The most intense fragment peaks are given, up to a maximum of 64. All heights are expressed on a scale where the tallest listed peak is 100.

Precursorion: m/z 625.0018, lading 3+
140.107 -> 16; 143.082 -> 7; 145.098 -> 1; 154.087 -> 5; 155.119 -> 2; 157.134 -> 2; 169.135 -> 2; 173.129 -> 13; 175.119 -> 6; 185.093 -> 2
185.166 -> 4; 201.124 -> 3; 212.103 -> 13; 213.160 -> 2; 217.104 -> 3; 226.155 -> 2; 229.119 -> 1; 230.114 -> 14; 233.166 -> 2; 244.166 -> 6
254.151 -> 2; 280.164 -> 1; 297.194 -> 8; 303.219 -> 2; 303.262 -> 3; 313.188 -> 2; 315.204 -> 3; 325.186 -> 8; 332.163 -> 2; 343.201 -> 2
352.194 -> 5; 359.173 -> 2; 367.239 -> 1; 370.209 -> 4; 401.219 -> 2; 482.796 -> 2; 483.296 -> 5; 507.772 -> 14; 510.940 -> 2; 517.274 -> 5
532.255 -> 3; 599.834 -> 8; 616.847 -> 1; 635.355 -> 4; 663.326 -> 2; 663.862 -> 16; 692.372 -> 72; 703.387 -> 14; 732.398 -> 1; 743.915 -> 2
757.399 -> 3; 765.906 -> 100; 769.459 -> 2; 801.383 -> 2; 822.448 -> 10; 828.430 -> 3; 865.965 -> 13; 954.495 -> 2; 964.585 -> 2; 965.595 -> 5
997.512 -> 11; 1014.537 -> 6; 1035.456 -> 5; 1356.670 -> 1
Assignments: 175.119 (y(1)); 703.387 (y(6)); 352.194 (y(6)(2+)); 1014.537 (y(9)); 507.772 (y(9)(2+)); 599.834 (y(10)(2+)); 635.355 (y(11)(2+)); 663.862 (y(12)(2+)); 692.372 (y(13)(2+)); 765.906 (y(14)(2+)); 822.448 (y(15)(2+)); 865.965 (y(16)(2+)); 143.082 (b(2)); 230.114 (b(3)); 343.201 (b(4)); 801.383 (y(7)-NH3); 997.512 (y(9)-NH3); 757.399 (y(14)-NH3(2+)); 212.103 (b(3)-H2O); 325.186 (b(4)-H2O); 315.204 (a(4)); 173.129 (internal SI-CO); 201.124 (internal SI); 313.188 (internal GAK[+56.0262]); 370.209 (internal GGAK[+56.0262])
Candidate: AASIFGGAK[+56.0262]PVDTAARER (fairly confident, 90%)
PTMs: propionylation on K9; Mass error: -1.0 ppm; Matched intensity: 75%; Bond coverage: 10 of 17; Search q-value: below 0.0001; Protein: Eukaryotic translation initiation factor 4B (EIF4B, P23588); Position in protein: 357-374; Species: Homo sapiens; Order not shown by the fragments: P10-D12, T13-E17

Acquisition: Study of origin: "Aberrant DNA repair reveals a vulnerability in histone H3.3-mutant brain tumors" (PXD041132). The sample was taken from Homo sapiens. Recorded for this sample: strain: U2OS; material: cells (histone gel bands from total extract). Proteins were digested with trypsin. The instrument was Q Exactive HF, and the fragmentation method was HCD.